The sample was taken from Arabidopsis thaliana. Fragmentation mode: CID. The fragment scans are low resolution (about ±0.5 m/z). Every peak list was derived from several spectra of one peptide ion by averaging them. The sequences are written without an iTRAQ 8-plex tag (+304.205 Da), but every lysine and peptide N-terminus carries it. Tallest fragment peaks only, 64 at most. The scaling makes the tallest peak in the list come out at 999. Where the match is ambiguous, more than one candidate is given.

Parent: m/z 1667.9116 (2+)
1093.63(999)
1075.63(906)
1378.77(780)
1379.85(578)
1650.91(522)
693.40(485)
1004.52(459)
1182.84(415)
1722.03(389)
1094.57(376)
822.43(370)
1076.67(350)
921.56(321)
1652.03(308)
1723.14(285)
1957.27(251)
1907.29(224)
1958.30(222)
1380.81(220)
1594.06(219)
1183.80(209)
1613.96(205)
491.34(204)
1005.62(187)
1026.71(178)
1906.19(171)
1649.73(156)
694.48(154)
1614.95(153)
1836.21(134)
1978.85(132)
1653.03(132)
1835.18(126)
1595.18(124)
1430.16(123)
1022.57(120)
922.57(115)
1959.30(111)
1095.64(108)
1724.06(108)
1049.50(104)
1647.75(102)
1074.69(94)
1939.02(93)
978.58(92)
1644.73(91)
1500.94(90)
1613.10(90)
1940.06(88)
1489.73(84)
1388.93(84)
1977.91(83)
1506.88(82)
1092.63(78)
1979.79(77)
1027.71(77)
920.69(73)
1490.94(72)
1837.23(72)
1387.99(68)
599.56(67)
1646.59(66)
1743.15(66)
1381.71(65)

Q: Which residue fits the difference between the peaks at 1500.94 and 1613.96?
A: Taking the difference yields 113.02, in agreement with leucine or isoleucine (L/I), residue mass 113.08.

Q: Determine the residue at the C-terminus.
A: It is arginine (R).

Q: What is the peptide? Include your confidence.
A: ADSDEVTAPPAAAIAGSQPVGVNIAELVLVR
P(correct): 0.99

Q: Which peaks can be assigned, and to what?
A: 599.56 is y(5) | 1026.71 is y(9) | 1182.84 is y(11) | 1378.77 is y(13) | 1506.88 is y(14) | 1594.06 is y(15) | 1650.91 is y(16) | 1722.03 is y(17) | 1835.18 is y(18) | 1906.19 is y(19) | 491.34 is b(2) | 693.40 is b(4) | 822.43 is b(5) | 921.56 is b(6) | 1022.57 is b(7) | 1093.63 is b(8) | 1500.94 is b(13) | 1613.96 is b(14) | 1004.52 is b(7)-18 | 1075.63 is b(8)-18 | 1939.02 is b(18)-18 | 694.48 is b(4) M+1 | 922.57 is b(6) M+1 | 1005.62 is b(7)-18 M+1 | 1027.71 is y(9) M+1 | 1076.67 is b(8)-18 M+1 | 1094.57 is b(8) M+1 | 1183.80 is y(11) M+1 | 1379.85 is y(13) M+1 | 1595.18 is y(15) M+1 | 1614.95 is b(14) M+1 | 1652.03 is y(16) M+1 | 1723.14 is y(17) M+1 | 1836.21 is y(18) M+1 | 1907.29 is y(19) M+1

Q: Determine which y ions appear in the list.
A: y5, y9, y11, y13, y14, y15, y16, y17, y18 and y19.